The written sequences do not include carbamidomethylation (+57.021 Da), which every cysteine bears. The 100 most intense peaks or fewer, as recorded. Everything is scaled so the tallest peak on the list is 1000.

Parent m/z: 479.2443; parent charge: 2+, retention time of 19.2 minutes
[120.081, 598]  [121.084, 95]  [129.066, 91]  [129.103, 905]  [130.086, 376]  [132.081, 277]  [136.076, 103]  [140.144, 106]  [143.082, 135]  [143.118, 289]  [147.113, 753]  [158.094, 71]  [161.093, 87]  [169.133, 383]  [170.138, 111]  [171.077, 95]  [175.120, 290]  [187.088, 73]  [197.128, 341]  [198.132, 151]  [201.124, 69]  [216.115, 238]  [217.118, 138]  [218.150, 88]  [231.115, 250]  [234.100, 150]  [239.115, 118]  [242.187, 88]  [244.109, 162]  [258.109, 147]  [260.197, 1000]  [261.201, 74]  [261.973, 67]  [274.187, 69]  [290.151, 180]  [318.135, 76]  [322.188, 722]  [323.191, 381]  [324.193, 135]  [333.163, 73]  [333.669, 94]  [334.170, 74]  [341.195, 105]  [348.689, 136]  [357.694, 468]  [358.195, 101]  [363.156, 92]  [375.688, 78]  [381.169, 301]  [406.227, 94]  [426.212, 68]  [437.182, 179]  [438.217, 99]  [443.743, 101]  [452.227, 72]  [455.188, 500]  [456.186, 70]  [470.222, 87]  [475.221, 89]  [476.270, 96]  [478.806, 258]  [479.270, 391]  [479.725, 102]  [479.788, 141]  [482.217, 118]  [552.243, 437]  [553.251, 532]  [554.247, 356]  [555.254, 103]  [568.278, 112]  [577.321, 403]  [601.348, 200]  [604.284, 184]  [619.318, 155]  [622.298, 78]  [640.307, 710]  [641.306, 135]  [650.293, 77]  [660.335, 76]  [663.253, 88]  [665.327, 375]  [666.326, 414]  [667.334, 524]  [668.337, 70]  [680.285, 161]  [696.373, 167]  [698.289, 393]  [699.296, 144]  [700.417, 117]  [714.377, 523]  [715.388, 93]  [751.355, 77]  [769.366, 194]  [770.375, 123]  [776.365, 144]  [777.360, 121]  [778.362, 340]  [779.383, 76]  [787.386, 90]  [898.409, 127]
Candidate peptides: {"GWHTTDLK": "99%"}
Modified residues: none
Formula: C43H64N12O13
Precursor mass error: +2.6 ppm
Share of listed intensity explained: 34%
Precursor neutral mass: 956.474 Da
Peak assignments: 260.197 y2, 129.103 y1-H2O, 147.113 y1, 714.377 y6, 455.188 internal HTTD, 357.694 y6²⁺, 577.321 y5, 698.289 b6, 130.086 y1-NH3, 381.169 b3, 216.115 a2, 696.373 y6-H2O, 244.109 b2, 680.285 b6-H2O, 699.296 b6 13C, 348.689 y6-H2O²⁺, 482.217 b4, 358.195 y6²⁺ 13C, 476.270 y4, 363.156 b3-H2O, 242.187 y2-H2O, 261.201 y2 13C

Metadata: The proteins underwent trypsin digestion. These are HCD spectra acquired on LTQ Orbitrap Elite.